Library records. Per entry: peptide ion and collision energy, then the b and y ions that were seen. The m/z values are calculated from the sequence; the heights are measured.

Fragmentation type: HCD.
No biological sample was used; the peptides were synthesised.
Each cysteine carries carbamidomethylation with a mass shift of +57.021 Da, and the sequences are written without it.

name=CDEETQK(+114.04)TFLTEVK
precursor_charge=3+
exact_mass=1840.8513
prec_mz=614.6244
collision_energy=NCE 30
Mass,Abundance,Ion
147.113,380,y(1)
246.181,480,y(2)
276.065,420,b(2)
375.224,150,y(3)
405.107,340,b(3)
476.271,519,y(4)
503.201,90,b(7)++
534.150,340,b(4)
540.308,160,y(8)++
553.725,50,b(8)++
589.356,649,y(5)
604.338,40,y(9)++
635.198,170,b(5)
654.862,110,y(10)++
719.383,40,y(11)++
736.424,829,y(6)
763.256,230,b(6)
837.472,999,y(7)
841.418,90,y(13)++
1079.609,190,y(8)
END

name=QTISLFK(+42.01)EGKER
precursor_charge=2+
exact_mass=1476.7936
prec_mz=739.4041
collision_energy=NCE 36
Mass,Abundance,Ion
175.119,250,y(1)
230.114,220,b(2)
304.162,40,y(2)
343.198,30,b(3)
394.717,30,y(6)++
468.251,130,y(7)++
489.278,320,y(4)
524.793,40,y(8)++
568.309,100,y(9)++
618.321,290,y(5)
624.851,40,y(10)++
675.375,80,y(11)++
788.426,490,y(6)
935.495,879,y(7)
1048.579,390,y(8)
1135.611,999,y(9)
1248.695,420,y(10)
1349.742,40,y(11)
END

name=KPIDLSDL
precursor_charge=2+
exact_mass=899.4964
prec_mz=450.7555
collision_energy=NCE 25
Mass,Abundance,Ion
132.102,460,y(1)
226.155,30,b(2)
247.129,330,y(2)
327.695,20,b(6)++
334.161,60,y(3)
339.239,120,b(3)
385.208,90,b(7)++
454.266,110,b(4)
562.272,10,y(5)
567.350,200,b(5)
654.382,370,b(6)
769.409,999,b(7)
END

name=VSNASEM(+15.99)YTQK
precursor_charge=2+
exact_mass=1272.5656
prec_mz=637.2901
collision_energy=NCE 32
Mass,Abundance,Ion
147.113,180,y(1)
187.108,300,b(2)
275.171,130,y(2)
301.151,260,b(3)
372.188,170,b(4)
376.219,240,y(3)
451.700,30,y(7)++
487.218,50,y(8)++
539.282,190,y(4)
544.240,20,y(9)++
587.756,40,y(10)++
588.262,30,b(6)
686.318,240,y(5)
815.360,310,y(6)
902.392,999,y(7)
973.430,420,y(8)
1087.472,260,y(9)
1174.505,310,y(10)
END

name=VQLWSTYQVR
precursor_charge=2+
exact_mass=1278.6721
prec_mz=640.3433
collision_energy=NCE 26
Mass,Abundance,Ion
175.119,60,y(1)
228.134,879,b(2)
274.187,30,y(2)
341.218,330,b(3)
402.246,50,y(3)
470.238,20,y(7)++
526.780,30,y(8)++
527.298,50,b(4)
565.309,60,y(4)
590.809,30,y(9)++
614.330,30,b(5)
666.357,120,y(5)
753.389,589,y(6)
939.468,739,y(7)
1052.552,999,y(8)
END